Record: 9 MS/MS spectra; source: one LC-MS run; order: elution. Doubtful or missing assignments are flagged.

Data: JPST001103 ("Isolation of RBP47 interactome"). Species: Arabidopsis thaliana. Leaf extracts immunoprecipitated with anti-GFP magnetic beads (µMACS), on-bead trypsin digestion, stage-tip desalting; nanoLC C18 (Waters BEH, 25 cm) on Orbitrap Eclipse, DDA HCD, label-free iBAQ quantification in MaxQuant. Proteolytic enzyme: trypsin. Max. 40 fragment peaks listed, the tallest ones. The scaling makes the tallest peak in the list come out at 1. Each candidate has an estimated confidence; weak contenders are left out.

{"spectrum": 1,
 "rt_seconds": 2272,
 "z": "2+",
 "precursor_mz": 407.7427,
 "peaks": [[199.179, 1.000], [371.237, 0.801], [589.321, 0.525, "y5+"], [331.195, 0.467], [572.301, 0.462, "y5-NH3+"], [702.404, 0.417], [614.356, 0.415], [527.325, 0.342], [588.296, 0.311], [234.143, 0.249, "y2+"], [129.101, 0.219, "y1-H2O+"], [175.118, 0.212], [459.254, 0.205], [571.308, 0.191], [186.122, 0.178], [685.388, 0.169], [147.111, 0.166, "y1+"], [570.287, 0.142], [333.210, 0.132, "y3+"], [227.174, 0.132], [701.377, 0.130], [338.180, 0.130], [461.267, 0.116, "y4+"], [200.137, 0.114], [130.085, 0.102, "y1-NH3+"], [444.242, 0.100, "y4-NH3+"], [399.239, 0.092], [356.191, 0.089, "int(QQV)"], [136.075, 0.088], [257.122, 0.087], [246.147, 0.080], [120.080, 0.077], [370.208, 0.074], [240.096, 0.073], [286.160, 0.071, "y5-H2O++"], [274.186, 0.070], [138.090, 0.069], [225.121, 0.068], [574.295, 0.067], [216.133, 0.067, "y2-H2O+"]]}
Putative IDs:
1) KPQQVSK - highly likely
Modified residues: none; Mass error: -0.0 ppm; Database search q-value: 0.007; Neutral mass: 813.471 Da; Order taken from the database: K1-P2

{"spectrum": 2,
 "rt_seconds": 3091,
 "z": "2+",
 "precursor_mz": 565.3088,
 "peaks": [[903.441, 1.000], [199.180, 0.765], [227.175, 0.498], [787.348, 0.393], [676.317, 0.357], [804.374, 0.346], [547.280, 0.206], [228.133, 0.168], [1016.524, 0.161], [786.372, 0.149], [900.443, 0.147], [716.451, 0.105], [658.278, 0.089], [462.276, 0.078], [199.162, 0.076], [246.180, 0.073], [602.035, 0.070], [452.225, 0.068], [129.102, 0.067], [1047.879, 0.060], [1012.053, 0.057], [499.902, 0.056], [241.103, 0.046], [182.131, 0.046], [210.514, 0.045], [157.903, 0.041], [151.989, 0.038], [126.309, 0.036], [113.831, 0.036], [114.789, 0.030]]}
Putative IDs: not identified
Neutral mass: 1128.603 Da

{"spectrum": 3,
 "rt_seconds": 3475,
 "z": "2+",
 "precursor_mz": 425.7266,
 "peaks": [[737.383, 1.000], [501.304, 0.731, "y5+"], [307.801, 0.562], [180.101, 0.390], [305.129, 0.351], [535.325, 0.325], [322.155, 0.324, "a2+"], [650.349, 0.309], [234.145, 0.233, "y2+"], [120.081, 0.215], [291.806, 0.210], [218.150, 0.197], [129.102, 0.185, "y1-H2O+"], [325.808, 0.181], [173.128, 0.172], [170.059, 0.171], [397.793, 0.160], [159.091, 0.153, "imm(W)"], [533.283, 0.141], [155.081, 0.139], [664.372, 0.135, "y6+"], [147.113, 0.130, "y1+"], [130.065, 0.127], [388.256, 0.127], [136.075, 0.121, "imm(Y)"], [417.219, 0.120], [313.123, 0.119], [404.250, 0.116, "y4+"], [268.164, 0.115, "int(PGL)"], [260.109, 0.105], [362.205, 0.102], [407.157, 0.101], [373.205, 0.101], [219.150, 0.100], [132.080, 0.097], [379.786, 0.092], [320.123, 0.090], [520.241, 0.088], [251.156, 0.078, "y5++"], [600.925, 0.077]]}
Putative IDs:
1) WYPGLSK - highly likely
Modified residues: none; Mass error: +0.2 ppm; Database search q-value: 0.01; Neutral mass: 849.439 Da; Order taken from the database: G4-L5

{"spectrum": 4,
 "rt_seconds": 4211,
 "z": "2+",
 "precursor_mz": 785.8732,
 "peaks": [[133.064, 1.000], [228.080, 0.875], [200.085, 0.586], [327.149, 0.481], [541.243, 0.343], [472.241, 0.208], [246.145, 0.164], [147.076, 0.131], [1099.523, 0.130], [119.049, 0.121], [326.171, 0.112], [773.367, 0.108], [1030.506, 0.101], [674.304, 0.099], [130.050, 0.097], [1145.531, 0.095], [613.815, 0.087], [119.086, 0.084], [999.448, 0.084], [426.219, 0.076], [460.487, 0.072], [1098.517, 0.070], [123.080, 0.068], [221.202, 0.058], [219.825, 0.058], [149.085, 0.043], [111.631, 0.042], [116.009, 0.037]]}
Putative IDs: no peptide assigned
Neutral mass: 1569.732 Da

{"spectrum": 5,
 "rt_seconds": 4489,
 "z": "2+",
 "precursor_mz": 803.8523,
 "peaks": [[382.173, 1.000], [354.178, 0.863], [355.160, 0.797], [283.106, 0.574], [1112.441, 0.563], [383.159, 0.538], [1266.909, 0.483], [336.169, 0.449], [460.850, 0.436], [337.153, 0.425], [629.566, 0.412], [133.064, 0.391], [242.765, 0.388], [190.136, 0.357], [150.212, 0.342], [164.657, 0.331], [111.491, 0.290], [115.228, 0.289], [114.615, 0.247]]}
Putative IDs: unknown
Neutral mass: 1605.690 Da

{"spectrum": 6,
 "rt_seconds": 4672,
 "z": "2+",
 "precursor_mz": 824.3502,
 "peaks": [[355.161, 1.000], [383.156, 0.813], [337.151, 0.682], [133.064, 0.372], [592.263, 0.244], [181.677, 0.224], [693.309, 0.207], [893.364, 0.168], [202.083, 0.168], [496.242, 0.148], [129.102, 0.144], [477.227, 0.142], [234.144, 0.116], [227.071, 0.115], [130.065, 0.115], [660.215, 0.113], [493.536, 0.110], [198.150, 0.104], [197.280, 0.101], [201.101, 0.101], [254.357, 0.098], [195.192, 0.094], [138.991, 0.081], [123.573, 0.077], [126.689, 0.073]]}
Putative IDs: no peptide assigned
Neutral mass: 1646.686 Da

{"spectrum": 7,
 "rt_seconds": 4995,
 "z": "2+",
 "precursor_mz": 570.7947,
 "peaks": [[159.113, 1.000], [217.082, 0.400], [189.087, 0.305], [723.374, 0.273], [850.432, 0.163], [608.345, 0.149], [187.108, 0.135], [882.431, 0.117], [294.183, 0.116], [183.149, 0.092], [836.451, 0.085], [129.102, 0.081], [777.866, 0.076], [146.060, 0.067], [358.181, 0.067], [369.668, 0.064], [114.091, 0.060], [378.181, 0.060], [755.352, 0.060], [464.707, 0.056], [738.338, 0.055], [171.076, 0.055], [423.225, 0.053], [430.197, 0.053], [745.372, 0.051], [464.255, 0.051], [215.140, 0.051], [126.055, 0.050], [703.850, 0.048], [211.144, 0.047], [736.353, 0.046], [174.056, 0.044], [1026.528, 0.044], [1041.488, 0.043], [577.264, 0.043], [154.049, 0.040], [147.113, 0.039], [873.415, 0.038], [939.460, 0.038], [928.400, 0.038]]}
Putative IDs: not identified
Neutral mass: 1139.575 Da

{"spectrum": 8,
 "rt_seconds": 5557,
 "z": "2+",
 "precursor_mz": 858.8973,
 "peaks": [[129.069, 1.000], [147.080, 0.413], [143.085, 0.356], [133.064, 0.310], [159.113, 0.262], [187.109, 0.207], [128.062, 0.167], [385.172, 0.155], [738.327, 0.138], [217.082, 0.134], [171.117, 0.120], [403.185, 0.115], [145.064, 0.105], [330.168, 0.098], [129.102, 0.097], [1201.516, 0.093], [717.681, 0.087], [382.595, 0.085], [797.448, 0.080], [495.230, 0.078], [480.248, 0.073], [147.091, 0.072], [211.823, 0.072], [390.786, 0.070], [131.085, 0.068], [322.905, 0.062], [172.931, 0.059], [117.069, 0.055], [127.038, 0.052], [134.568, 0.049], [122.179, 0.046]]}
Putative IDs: unknown
Neutral mass: 1715.780 Da

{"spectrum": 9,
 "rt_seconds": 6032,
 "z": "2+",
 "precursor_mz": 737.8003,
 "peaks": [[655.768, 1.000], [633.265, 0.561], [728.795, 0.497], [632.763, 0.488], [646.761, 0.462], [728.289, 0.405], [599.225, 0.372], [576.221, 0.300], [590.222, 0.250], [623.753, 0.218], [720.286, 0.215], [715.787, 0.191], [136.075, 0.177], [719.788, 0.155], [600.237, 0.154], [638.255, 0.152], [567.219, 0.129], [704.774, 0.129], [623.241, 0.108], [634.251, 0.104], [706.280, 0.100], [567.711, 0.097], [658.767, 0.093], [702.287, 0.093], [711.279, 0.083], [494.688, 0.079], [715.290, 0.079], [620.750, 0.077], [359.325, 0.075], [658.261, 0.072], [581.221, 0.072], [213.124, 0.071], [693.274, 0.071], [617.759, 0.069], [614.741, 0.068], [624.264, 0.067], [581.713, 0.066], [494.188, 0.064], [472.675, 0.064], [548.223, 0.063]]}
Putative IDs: unidentified
Neutral mass: 1473.586 Da